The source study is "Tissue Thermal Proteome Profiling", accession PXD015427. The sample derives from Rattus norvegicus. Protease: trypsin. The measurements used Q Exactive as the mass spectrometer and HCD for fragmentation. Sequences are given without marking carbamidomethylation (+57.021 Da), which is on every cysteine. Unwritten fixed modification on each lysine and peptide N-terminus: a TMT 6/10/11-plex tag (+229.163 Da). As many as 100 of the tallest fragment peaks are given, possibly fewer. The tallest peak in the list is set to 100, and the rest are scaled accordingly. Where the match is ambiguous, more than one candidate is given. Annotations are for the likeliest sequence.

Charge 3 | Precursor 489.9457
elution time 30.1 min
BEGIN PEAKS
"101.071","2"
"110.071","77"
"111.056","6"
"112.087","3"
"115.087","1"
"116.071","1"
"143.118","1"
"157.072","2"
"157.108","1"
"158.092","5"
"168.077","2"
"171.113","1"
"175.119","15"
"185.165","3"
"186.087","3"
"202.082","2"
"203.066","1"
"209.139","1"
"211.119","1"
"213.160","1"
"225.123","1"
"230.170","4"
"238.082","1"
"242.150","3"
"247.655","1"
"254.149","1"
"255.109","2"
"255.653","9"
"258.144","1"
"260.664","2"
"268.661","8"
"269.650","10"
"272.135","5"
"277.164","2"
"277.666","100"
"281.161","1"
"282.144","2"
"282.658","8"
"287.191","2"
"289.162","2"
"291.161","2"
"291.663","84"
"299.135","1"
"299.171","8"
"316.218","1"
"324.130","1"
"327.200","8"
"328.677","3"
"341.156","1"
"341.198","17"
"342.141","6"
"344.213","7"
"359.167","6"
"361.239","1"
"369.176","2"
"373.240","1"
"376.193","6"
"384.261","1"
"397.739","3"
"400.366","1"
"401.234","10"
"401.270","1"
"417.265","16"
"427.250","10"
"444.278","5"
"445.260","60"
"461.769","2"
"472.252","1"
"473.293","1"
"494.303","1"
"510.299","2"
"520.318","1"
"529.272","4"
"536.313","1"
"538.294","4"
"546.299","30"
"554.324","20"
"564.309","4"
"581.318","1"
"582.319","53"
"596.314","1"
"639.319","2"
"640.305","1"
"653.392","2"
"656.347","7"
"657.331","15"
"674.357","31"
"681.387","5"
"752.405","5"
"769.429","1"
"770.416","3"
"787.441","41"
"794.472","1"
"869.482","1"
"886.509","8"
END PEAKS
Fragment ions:
m/z 175.12: y1 +R
m/z 289.16: y2 +N
m/z 376.19: y3 +S
m/z 546.30: y5 +GL
m/z 674.36: y6 +Q
m/z 787.44: y7 +L
m/z 886.51: y8 +V
m/z 287.19: b1 +G
m/z 344.21: b2 +G
m/z 445.26: b3 +T
m/z 582.32: b4 +H
m/z 291.66: b4++
m/z 681.39: b5 +V
m/z 341.20: b5++
m/z 794.47: b6 +L
m/z 397.74: b6++
m/z 461.77: b7++ +Q
m/z 157.11: y1-H2O
m/z 158.09: y1-NH3
m/z 272.14: y2-NH3
m/z 359.17: y3-NH3
m/z 472.25: y4-NH3
m/z 529.27: y5-NH3
m/z 656.35: y6-H2O
m/z 657.33: y6-NH3
m/z 328.68: y6-H2O++
m/z 769.43: y7-H2O
m/z 770.42: y7-NH3
m/z 869.48: y8-NH3
m/z 427.25: b3-H2O
m/z 564.31: b4-H2O
m/z 282.66: b4-H2O++
m/z 316.22: a2
m/z 417.27: a3
m/z 554.32: a4
m/z 653.39: a5
m/z 143.12: internal GL-CO
m/z 171.11: internal GL
m/z 185.17: internal VL-CO
m/z 186.09: internal QG
m/z 202.08: internal SN
m/z 213.16: internal VL
m/z 242.15: internal LQ
m/z 258.14: internal GLS
m/z 299.17: internal LQG
m/z 101.07: immonium Q
m/z 110.07: immonium H
m/z 112.09: immonium R-NH3
m/z 230.17: whole tag
Likeliest peptide: GGTHVLQGLSNR
Chance of being right: 99%
Modified residues: only the fixed ones
Explained intensity: 73%
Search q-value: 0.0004
Source protein: Ubiquitin thioesterase OTU1 (Yod1, Q32Q05)
Position in protein: 50-61
Precursor neutral mass: 1466.815 Da
Order taken from the database: G8-L9